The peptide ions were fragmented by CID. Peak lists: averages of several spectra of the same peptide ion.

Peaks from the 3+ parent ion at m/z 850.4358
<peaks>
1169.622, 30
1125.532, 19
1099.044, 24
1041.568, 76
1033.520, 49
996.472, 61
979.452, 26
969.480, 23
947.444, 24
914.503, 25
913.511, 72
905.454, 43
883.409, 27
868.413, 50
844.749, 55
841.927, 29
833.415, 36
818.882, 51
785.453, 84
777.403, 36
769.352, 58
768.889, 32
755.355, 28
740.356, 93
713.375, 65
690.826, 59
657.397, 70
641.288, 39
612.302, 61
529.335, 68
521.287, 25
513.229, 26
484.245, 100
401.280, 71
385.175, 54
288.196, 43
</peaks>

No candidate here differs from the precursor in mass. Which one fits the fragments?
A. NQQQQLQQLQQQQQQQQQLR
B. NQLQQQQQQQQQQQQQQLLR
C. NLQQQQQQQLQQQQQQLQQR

(B)

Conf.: secure
Identified fragments: 288.196 y2 | 385.175 internal QQQ | 401.280 y3 | 484.245 b4 | 513.229 internal QQQQ | 521.287 y8²⁺ | 529.335 y4 | 612.302 b5 | 657.397 y5 | 713.375 y11²⁺ | 740.356 b6 | 768.889 y12-NH3²⁺ | 777.403 y12²⁺ | 785.453 y6 | 844.749 precursor-NH3³⁺ | 868.413 b7 | 905.454 y14²⁺ | 913.511 y7 | 914.503 y7 isotope | 969.480 y15²⁺ | 979.452 b8-NH3 | 996.472 b8 | 1033.520 y16²⁺ | 1041.568 y8 | 1169.622 y9